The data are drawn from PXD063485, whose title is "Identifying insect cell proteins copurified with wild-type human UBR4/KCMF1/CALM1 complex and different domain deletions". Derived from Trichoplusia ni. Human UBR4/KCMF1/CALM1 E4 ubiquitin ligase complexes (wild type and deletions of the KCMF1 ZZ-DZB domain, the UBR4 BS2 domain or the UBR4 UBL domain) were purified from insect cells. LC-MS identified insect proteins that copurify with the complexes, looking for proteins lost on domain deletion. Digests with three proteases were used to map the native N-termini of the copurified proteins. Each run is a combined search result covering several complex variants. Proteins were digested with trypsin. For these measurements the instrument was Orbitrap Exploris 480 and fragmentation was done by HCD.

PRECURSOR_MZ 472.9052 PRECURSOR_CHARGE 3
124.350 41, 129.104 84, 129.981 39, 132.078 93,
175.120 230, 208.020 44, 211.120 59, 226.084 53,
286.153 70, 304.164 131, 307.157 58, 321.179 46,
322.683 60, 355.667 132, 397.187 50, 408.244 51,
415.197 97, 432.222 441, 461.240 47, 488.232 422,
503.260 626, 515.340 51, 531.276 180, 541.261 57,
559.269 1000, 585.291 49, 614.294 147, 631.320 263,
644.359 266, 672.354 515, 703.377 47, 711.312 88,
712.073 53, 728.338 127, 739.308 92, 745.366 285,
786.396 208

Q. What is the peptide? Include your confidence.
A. {"ARMEALNQAQER": 0.99}

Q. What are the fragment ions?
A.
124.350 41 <unknown>, 129.104 84 <unknown>, 129.981 39 <unknown>, 132.078 93 <unknown>,
175.120 230 <y1>, 208.020 44 <unknown>, 211.120 59 <b2-NH3>, 226.084 53 <unknown>,
286.153 70 <y2-H2O>, 304.164 131 <y2>, 307.157 58 <y5-H2O^2>, 321.179 46 <unknown>,
322.683 60 <unknown>, 355.667 132 <unknown>, 397.187 50 <unknown>, 408.244 51 <unknown>,
415.197 97 <y3-NH3>, 432.222 441 <y3>, 461.240 47 <unknown>, 488.232 422 <b4>,
503.260 626 <y4>, 515.340 51 <unknown>, 531.276 180 <a5>, 541.261 57 <b5-H2O>,
559.269 1000 <b5>, 585.291 49 <unknown>, 614.294 147 <y5-NH3>, 631.320 263 <y5>,
644.359 266 <a6>, 672.354 515 <b6>, 703.377 47 <unknown>, 711.312 88 <unknown>,
712.073 53 <unknown>, 728.338 127 <y6-NH3>, 739.308 92 <unknown>, 745.366 285 <y6>,
786.396 208 <b7>

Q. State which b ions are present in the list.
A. b4, b5, b6 and b7.